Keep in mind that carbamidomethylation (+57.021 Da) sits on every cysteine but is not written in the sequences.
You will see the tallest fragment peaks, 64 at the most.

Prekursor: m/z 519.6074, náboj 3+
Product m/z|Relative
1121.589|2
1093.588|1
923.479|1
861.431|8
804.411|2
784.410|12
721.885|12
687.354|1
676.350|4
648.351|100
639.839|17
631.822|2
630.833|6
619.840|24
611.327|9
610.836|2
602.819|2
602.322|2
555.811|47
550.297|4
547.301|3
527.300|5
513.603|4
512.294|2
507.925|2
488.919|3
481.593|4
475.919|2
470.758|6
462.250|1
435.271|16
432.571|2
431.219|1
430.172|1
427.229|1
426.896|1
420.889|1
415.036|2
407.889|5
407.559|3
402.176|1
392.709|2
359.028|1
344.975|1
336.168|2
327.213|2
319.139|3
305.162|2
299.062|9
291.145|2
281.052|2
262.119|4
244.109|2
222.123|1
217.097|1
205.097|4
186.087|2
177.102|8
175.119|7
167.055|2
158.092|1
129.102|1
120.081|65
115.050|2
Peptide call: GGFGQGIRPHDIFR (confidence 99%)
Molecular formula: C70H105N23O18
Calculated monoisotopic mass: 1555.8008 Da
Error: -0.3 ppm
Intensity explained: 84%
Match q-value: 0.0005
Protein match: Protein virilizer homolog (VIRMA, Q69YN4)
Organism: Homo sapiens
Observed mass: 1555.800 Da
Annotation:
- y11 2+, 648.351
- Imm-F, 120.081
- y9 2+, 555.811
- y10 2+, 619.840
- y11-NH3 2+, 639.839
- y3, 435.271
- y12 2+, 721.885
- y6, 784.410
- y10-NH3 2+, 611.327
- internal GF-CO, 177.102
- y1, 175.119
- y7 2+, 470.758
- y8 2+, 527.300
- b3, 262.119
- y4, 550.297
- y12 3+, 481.593
- internal GF, 205.097
- prec-H2O 3+, 513.603
- b4, 319.139
- y9-NH3 2+, 547.301
- b2, 115.050
- y10-H2O 2+, 610.836
- internal GQ, 186.087
- internal GIR, 327.213
- b3-H2O, 244.109
- y6 2+, 392.709
- y11 3+, 432.571
- a4, 291.145
- y2-NH3, 305.162
- y7-NH3 2+, 462.250
- y9-NH3, 1093.588
- b5-NH3, 430.172
- y5, 687.354
- y7-NH3, 923.479
- y1-NH3, 158.092

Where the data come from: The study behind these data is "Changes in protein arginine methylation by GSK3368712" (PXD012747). Taxon: Homo sapiens. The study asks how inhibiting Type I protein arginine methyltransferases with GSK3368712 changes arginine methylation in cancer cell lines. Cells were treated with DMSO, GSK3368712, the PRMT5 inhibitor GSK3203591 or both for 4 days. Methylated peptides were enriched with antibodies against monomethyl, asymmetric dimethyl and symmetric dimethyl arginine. Proteolytic enzyme: trypsin. Fragment ions were generated by HCD.